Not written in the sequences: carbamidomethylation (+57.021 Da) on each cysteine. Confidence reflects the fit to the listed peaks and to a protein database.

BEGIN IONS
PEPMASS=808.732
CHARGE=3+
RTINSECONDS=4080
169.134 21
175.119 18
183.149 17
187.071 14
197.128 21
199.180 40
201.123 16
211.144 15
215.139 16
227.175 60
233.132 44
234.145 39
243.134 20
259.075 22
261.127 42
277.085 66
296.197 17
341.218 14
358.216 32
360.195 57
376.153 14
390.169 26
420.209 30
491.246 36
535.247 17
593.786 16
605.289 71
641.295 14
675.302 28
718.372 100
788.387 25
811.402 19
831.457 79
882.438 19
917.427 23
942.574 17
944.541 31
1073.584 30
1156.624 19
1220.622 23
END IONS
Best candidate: M[Oxidation]LVGEELESTVM[Oxidation]ELIINAGESK
Estimated confidence: secure
Other contenders: none close
Mods: oxidation on M1 and oxidation on M12; Monoisotopic mass: 2423.1811 Da; Explained intensity: 83%; Bonds covered: 14 of 21; Species: Aliivibrio salmonicida; Order taken from the database: M1-L2, G4-E6, S9-V11, G19-E20, S21-K22
Matched peaks:
718.37 y7
831.46 y8
605.29 y6
277.09 int M[Oxidation]E
227.18 int LI
360.20 b3
233.13 a2
261.13 b2
199.18 int LI-CO
234.15 y2
491.25 y5
944.54 y9
420.21 y4
1073.58 y10
675.30 b6
390.17 int M[Oxidation]EL
788.39 b7
1220.62 y11
917.43 b8
259.08 int M[Oxidation]E-H2O
197.13 b2-CH4SO
243.13 int EL
1156.62 y11-CH4SO
296.20 b3-CH4SO
201.12 int TV
215.14 int EL-CO
187.07 int GE
341.22 int IIN
376.15 int VM[Oxidation]E

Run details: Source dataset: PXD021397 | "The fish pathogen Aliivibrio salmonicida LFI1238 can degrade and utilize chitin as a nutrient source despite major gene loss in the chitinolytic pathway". The sample was obtained from Aliivibrio salmonicida LFI1238. The sample: strain: LFI1238; medium: minimal medium with 1% beta-chitin as sole carbon source; time: mid-exponential phase. Cleavage enzyme: trypsin. Acquired on Q Exactive with HCD.